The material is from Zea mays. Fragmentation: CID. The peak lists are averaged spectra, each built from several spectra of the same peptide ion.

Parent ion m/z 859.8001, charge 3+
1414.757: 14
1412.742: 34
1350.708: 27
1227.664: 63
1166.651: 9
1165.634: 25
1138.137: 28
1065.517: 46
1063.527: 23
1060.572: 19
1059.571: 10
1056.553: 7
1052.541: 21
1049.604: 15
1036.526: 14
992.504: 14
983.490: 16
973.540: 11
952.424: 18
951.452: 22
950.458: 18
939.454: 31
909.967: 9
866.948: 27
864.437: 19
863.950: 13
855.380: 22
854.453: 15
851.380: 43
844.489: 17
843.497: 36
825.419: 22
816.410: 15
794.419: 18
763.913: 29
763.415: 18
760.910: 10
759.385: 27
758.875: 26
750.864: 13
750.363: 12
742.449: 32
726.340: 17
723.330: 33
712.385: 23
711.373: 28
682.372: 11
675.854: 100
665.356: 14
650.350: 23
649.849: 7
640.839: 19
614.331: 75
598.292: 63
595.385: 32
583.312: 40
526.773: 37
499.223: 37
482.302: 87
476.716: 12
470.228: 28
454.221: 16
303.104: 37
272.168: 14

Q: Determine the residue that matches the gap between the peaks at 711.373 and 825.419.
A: Observed difference: 114.046. Matching residue: asparagine (N). Residue mass: 114.043.

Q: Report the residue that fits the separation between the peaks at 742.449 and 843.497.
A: The separation is 101.048, consistent with threonine (T) at residue mass 101.048.

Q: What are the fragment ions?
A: 272.168: y2; 482.302: y4; 595.385: y5; 742.449: y6; 843.497: y7; 1059.571: y9; 1227.664: y11; 614.331: y11++; 649.849: y12++; 1412.742: y13; 763.415: y14++; 1138.137: y21++; 303.104: b3; 499.223: b5; 598.292: b6; 711.373: b7; 825.419: b8; 939.454: b9; 1052.541: b10; 1165.634: b11; 1350.708: b13; 640.839: y12-H2O++; 712.385: b7 isotope; 763.913: y14++ isotope; 844.489: y7 isotope; 1166.651: b11 isotope

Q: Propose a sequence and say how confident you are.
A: C[+57.0215]AAPVVLNNLINAPASETFLPLPR
Confidence in the match: firm, 99%

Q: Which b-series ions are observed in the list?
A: b3, b5, b6, b7, b8, b9, b10, b11 and b13.